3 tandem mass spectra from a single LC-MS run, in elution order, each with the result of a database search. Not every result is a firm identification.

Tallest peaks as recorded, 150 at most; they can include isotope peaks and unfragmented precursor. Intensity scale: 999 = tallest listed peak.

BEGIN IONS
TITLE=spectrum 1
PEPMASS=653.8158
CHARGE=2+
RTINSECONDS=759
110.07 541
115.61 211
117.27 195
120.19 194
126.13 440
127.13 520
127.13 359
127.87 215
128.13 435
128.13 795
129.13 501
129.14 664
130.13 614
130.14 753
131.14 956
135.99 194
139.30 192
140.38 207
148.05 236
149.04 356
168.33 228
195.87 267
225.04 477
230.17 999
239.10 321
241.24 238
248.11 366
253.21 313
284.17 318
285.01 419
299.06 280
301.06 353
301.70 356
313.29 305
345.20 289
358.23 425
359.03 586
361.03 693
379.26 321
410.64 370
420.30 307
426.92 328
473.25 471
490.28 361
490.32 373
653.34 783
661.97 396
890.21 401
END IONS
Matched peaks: none
Proposed peptide: unassigned
Observed mass: 1305.617 Da

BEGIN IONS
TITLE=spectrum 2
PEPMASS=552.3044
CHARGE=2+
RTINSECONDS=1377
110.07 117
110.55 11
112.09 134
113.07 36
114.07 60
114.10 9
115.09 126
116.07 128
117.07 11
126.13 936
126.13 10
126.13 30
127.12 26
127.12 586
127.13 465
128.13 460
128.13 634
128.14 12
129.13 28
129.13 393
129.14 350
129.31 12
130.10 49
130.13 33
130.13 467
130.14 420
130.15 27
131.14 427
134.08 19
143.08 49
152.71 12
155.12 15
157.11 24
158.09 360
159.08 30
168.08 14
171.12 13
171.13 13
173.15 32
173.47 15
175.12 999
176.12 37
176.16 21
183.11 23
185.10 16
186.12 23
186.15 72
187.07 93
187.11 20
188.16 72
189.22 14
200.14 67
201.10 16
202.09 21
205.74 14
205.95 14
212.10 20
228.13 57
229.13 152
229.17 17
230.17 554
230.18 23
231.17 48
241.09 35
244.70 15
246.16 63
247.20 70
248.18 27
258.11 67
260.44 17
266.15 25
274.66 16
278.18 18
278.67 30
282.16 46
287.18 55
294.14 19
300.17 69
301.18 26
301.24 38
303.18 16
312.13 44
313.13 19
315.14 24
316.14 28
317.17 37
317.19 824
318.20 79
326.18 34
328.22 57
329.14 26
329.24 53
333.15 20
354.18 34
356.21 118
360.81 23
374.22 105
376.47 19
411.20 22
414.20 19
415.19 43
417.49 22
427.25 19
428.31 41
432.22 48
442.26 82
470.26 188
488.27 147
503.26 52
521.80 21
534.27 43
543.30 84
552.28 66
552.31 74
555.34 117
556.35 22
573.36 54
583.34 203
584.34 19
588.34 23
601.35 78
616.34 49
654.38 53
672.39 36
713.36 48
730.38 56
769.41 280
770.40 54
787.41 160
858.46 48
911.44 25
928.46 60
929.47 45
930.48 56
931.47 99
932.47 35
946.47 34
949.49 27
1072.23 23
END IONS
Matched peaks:
- immonium R-NH3, 112.09
- int(AA-CO), 115.09
- reporter ion, 126.13
- reporter ion, 126.13
- reporter ion, 126.13
- reporter ion, 127.12
- reporter ion, 127.12
- reporter ion, 127.13
- reporter ion, 128.13
- reporter ion, 128.13
- reporter ion, 128.14
- reporter ion, 129.13
- reporter ion, 129.13
- reporter ion, 129.14
- reporter ion, 130.13
- reporter ion, 130.13
- reporter ion, 130.14
- reporter ion, 130.15
- reporter ion, 131.14
- int(AA), 143.08
- y1-H2O, 157.11
- y1-NH3, 158.09
- int(AD-CO), 159.08
- y1, 175.12
- y1 isotope, 176.12
- int(AD), 187.07
- int(NL-CO), 200.14
- int(NL), 228.13
- intact tag, 230.17
- intact tag isotope, 231.17
- int(AAD), 258.11
- int(AAAD), 329.14
- b2-H2O, 356.21
- b2, 374.22
- y4-NH3, 415.19
- y4, 432.22
- b3-H2O, 470.26
- b3, 488.27
- y5, 503.26
- parent-H2O²⁺, 543.30
- parent²⁺, 552.31
- a4, 573.36
- b4-H2O, 583.34
- b4-H2O isotope, 584.34
- b4, 601.35
- y6, 616.34
- b5-H2O, 654.38
- b5, 672.39
- y7-NH3, 713.36
- y7, 730.38
Proposed peptide: (tmt)-SGNLAAADR
Confidence: fairly high, 85%
Other candidates: n/a
Bond coverage: 5 of 8; Observed mass: 1102.594 Da; Residues the ladder does not order: S1-G2, A6-D8

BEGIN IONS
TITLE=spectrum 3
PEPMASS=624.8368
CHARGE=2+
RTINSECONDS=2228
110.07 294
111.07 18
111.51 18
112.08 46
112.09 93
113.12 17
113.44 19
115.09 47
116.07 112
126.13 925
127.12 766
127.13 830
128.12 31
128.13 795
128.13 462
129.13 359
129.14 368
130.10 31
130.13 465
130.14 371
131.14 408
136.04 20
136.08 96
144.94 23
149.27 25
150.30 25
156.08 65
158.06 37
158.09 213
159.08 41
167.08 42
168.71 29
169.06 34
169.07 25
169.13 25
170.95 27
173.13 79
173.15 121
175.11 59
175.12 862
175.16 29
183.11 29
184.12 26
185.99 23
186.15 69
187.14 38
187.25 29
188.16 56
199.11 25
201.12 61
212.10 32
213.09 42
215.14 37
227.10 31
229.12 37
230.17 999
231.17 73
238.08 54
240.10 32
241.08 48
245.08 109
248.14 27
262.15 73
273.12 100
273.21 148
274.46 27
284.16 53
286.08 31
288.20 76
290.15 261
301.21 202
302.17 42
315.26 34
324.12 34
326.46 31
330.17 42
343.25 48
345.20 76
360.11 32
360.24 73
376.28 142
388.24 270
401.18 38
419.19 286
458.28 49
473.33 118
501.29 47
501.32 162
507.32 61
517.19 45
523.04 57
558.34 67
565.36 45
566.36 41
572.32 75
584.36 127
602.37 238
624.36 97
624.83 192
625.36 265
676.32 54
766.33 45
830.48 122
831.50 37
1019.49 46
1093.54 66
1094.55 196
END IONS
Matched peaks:
- immonium R-NH3, 112.09
- reporter ion, 126.13
- reporter ion, 127.12
- reporter ion, 127.13
- reporter ion, 128.12
- reporter ion, 128.13
- reporter ion, 128.13
- reporter ion, 129.13
- reporter ion, 129.14
- reporter ion, 130.13
- reporter ion, 130.14
- reporter ion, 131.14
- y1-NH3, 158.09
- int(SI-CO), 173.13
- y1, 175.12
- int(SI-H2O), 183.11
- int(IT-CO), 187.14
- int(SI), 201.12
- int(IT), 215.14
- int(ID), 229.12
- intact tag, 230.17
- intact tag isotope, 231.17
- int(DE), 245.08
- y2-NH3, 273.12
- a1, 273.21
- int(SIT-H2O), 284.16
- y2, 290.15
- b1, 301.21
- int(SIT), 302.17
- int(TID), 330.17
- int(DED), 360.11
- a2, 360.24
- b2, 388.24
- y3-H2O, 401.18
- y3, 419.19
- a3, 473.33
- b3, 501.32
- y4-NH3, 517.19
- b4-H2O, 584.36
- b4, 602.37
- parent²⁺, 624.83
- b6, 830.48
Proposed peptide: (tmt)-ASITIDEDR
Confidence: fairly high, 90%
Other candidates: n/a
Bond coverage: 7 of 8; Observed mass: 1247.659 Da; Residues the ladder does not order: I5-D6

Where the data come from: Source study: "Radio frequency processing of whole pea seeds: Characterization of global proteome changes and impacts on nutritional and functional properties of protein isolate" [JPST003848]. Source species: Lathyrus oleraceus subsp. oleraceus. Experimental condition: material: seed protein isolate. The protease here was trypsin. Spectra were recorded on Q Exactive using HCD fragmentation.